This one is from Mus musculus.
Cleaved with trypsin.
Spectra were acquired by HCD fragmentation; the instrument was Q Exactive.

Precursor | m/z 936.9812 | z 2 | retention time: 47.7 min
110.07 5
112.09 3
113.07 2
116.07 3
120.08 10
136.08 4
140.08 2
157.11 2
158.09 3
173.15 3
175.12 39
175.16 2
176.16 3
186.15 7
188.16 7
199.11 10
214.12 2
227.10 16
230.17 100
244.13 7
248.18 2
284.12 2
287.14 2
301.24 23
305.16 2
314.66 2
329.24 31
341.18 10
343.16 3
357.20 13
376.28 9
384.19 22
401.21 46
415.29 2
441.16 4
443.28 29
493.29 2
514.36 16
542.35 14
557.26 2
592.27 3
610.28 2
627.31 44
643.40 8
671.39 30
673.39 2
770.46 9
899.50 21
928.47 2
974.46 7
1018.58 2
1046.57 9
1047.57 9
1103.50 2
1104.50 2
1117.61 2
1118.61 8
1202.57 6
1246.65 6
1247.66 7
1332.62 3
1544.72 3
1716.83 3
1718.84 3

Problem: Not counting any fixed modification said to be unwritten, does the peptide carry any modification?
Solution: Reportable modification: yes; a TMT 6/10/11-plex tag on the N-terminus.

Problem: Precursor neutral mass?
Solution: 1871.948 Da [(m/z − 1.00728) × 2].

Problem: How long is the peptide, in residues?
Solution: A total of 14 residues.

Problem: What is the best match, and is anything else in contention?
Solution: [TMT6plex]-VNVEVEFAEPEPER, near certain

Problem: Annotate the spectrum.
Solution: 112.09: R-NH3 immonium; 120.08: F immonium; 157.11: y(1)-H2O; 158.09: y(1)-NH3; 175.12: y(1); 199.11: int. EP-CO; 214.12: int. NV; 227.10: int. EP; 230.17: cleaved tag; 287.14: y(2)-NH3; 301.24: a(1); 329.24: b(1); 343.16: int. NVE; 384.19: y(3)-NH3; 401.21: y(3); 415.29: a(2); 443.28: b(2); 514.36: a(3); 542.35: b(3); 610.28: y(5)-NH3; 627.31: y(5); 643.40: a(4); 671.39: b(4); 770.46: b(5); 899.50: b(6); 928.47: precursor-NH3++; 974.46: y(8); 1018.58: a(7); 1046.57: b(7); 1047.57: b(7) isotope; 1103.50: y(9); 1104.50: y(9) isotope; 1117.61: b(8); 1202.57: y(10); 1246.65: b(9); 1247.66: b(9) isotope; 1544.72: y(13)

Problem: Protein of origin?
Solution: Titin (Ttn, A2ASS6), residues 1651 to 1664.

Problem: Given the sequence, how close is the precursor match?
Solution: A theoretical m/z of 936.9807 puts the error at +0.6 ppm.

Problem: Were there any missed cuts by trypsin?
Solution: No missed cleavages.

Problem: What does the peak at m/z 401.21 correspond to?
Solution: That's y(3) at m/z 401.21, in other words the last 3 residues (PER), charge 1+.